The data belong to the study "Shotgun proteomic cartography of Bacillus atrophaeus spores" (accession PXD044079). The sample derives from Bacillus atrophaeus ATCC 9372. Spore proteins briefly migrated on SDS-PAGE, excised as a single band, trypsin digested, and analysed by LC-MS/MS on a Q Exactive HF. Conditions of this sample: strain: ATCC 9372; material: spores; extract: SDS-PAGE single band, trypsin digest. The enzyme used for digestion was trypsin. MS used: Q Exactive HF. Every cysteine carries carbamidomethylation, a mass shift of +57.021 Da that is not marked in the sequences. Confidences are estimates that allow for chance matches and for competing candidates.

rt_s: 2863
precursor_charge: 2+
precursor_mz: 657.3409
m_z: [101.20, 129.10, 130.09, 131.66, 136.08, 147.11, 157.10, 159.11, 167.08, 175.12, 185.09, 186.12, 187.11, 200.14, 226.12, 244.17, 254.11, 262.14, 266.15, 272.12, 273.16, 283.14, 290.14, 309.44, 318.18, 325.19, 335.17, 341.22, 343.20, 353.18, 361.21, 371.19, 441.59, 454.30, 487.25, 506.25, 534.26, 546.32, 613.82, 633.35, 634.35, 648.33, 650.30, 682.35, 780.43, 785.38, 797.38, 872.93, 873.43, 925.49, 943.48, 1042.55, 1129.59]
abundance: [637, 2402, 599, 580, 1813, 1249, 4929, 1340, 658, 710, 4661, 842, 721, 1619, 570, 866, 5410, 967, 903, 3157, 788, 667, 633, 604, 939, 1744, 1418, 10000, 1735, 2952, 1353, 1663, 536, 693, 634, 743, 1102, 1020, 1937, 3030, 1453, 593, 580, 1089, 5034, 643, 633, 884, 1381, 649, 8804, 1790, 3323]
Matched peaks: 147.11 -> y1, 262.14 -> y2, 361.21 -> y3, 546.32 -> y5, 633.35 -> y6, 780.43 -> y7, 943.48 -> y8, 1042.55 -> y9, 1129.59 -> y10, 613.82 -> y11 2+, 185.09 -> b2, 272.12 -> b3, 371.19 -> b4, 534.26 -> b5, 129.10 -> y1-H2O, 130.09 -> y1-NH3, 343.20 -> y3-H2O, 167.08 -> b2-H2O, 254.11 -> b3-H2O, 353.18 -> b4-H2O, 157.10 -> a2, 648.33 -> precursor-H2O 2+, 159.11 -> internal-SV-CO, 186.12 -> internal-GK, 187.11 -> internal-SV, 273.16 -> internal-SGK, 136.08 -> immonium Y
Putative peptide: SPSVYFSGKVDK
Match confidence: 99%
Close rivals: n/a
Modified residues: none
Elemental formula: C60H92N14O19
Precursor error: +0.7 ppm
Explained intensity: 67%
Bond coverage: 10 of 11
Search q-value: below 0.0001
From protein: DNA-directed RNA polymerase subunit beta (rpoB, A0ABM5M3Q1)
Protein positions: 141-152
Taxon: Bacillus atrophaeus
Residues whose order the peaks leave open: G8-K9